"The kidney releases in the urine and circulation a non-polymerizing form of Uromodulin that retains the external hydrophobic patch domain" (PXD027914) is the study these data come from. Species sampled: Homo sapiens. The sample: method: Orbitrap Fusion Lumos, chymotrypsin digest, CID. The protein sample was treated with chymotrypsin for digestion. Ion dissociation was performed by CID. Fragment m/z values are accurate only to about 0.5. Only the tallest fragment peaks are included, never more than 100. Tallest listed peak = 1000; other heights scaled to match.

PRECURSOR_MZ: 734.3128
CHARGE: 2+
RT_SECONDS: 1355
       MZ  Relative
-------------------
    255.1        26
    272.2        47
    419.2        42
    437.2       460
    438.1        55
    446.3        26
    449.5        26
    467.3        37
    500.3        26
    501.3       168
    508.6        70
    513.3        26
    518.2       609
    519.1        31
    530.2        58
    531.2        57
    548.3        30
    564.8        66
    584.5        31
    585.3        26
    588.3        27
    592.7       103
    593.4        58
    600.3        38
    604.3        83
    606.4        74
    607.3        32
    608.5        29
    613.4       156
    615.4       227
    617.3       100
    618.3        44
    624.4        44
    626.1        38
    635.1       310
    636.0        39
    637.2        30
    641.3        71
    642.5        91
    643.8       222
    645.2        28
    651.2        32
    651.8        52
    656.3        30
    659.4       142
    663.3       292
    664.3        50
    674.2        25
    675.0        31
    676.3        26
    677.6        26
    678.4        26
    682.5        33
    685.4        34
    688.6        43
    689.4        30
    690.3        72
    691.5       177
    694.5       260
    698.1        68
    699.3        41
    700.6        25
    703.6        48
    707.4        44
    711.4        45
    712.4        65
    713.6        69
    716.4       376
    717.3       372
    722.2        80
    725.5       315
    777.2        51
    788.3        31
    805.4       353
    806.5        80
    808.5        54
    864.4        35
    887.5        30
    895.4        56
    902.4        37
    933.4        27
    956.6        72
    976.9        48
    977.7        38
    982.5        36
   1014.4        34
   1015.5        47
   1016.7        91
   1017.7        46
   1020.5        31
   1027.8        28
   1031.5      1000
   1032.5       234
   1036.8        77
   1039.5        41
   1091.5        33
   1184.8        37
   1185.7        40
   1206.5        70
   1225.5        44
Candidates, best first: {"TC[Carbamidomethyl]DARSNPEPTGY": "very strong"}
PTMs: carbamidomethylation on C2
Monoisotopic mass: 1466.6096 Da
Mass error: +1.0 ppm
Matched intensity: 41%
Bonds covered: 10 of 12
Species: Homo sapiens
Precursor neutral mass: 1466.611 Da
Order taken from the database: T1-C2, P10-T11
Interpreted peaks:
m/z 1031.5: b9+
m/z 437.2: y4+
m/z 805.4: b7+
m/z 725.5: precursor-H2O++
m/z 663.3: y6+
m/z 1032.5: b9+ iso1
m/z 615.4: b11++
m/z 643.8: b12++
m/z 691.5: b6+
m/z 604.3: b5+
m/z 806.5: b7+ iso1
m/z 1206.5: y11+
m/z 438.1: y4+ iso1
m/z 664.3: y6+ iso1
m/z 419.2: y4-H2O+
m/z 902.4: b8+
m/z 864.4: y8+
m/z 1091.5: y10+
m/z 1020.5: y9+
m/z 788.3: b7-NH3+
m/z 548.3: y5-H2O+